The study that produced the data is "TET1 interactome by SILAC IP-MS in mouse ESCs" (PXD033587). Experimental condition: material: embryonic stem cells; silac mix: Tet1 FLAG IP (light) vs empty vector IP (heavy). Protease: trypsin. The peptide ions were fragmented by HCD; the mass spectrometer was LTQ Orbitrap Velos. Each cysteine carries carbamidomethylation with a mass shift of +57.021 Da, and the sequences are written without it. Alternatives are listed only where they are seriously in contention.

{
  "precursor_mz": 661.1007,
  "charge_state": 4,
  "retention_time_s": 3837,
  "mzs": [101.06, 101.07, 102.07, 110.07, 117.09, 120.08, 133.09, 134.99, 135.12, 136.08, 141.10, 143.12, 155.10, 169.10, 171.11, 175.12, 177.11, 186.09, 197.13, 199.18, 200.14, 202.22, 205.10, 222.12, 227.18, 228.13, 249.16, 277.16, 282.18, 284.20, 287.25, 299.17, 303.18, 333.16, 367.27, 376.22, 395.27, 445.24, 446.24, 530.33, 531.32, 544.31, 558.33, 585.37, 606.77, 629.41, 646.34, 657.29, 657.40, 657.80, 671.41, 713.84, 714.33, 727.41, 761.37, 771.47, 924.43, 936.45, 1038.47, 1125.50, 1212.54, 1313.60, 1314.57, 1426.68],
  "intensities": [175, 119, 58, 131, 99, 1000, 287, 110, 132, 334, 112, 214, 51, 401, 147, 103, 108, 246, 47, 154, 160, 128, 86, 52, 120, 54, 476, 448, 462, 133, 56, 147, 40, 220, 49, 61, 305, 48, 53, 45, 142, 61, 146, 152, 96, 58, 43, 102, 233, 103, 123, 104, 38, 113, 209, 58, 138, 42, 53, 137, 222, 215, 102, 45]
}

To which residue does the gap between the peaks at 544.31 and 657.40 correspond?
Gap 113.09: leucine or isoleucine (L/I), residue mass 113.08.

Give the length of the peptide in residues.
Residue count: 23.

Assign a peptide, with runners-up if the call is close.
IYVPALIFGQLLTSSNYDDDEK(+6.02)K(+6.02) - almost certain

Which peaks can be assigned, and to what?
* 101.07 = imm. Q
* 120.08 = imm. F
* 135.12 = y1-H2O
* 136.08 = imm. Y
* 141.10 = int. PA-CO
* 169.10 = int. PA
* 186.09 = int. GQ
* 197.13 = int. VP
* 199.18 = int. LI-CO
* 200.14 = y3-NH3²⁺
* 205.10 = int. FG
* 227.18 = int. LI
* 249.16 = a2
* 277.16 = b2
* 282.18 = int. PAL
* 287.25 = y2
* 299.17 = int. GQL
* 333.16 = int. FGQ
* 376.22 = b3
* 395.27 = int. PALI
* 446.24 = int. IFGQ
* 531.32 = y4
* 544.31 = b5
* 606.77 = y10²⁺
* 629.41 = a6
* 646.34 = y5
* 657.29 = y11²⁺
* 657.40 = b6
* 657.80 = y11²⁺ isotope
* 713.84 = y12²⁺
* 761.37 = y6
* 924.43 = y7
* 936.45 = y16²⁺
* 1038.47 = y8
* 1125.50 = y9
* 1212.54 = y10
* 1313.60 = y11
* 1426.68 = y12

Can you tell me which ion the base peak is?
That peak, m/z 120.08, is imm. F: the immonium ion of phenylalanine.

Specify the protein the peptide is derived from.
DNA topoisomerase 2-alpha (Top2a, Q01320), residues 134 to 156.